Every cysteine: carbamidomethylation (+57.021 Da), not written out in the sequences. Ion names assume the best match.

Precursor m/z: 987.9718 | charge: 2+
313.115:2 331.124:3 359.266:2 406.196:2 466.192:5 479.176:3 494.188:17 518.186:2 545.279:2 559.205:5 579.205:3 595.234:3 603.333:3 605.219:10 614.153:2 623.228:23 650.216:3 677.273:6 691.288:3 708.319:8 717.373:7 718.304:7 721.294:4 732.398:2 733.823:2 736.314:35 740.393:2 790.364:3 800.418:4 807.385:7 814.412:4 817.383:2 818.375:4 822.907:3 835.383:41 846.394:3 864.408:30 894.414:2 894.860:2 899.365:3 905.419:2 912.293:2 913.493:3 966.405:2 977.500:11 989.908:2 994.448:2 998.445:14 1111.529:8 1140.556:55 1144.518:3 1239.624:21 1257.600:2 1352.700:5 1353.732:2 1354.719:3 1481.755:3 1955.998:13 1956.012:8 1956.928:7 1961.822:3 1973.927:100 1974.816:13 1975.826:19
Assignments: 313.115 is b4-H2O | 331.124 is b4 | 359.266 is y3 | 406.196 is int YEL | 466.192 is a5 | 479.176 is int GEYE | 494.188 is b5 | 595.234 is a6 | 603.333 is y5 | 605.219 is b6-H2O | 623.228 is b6 | 708.319 is a7 | 717.373 is y6 | 718.304 is b7-H2O | 736.314 is b7 | 800.418 is y7-CH4SO | 807.385 is a8 | 822.907 is y13²⁺ | 835.383 is b8 | 846.394 is y7-H2O | 864.408 is y7 | 913.493 is y8-CH4SO | 977.500 is y8 | 998.445 is b9 | 1111.529 is b10 | 1140.556 is y9 | 1239.624 is y10 | 1352.700 is y11 | 1481.755 is y12
ID: SGGEYELVYIM[Oxidation]NEDVLK (99%)
PTMs: oxidation on M11
Molecular formula: C87H135N19O31S
Precursor error: -0.1 ppm
Intensity explained: 59%

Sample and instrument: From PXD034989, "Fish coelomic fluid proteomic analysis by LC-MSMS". Cleaved with trypsin. MS instrument: timsTOF Pro.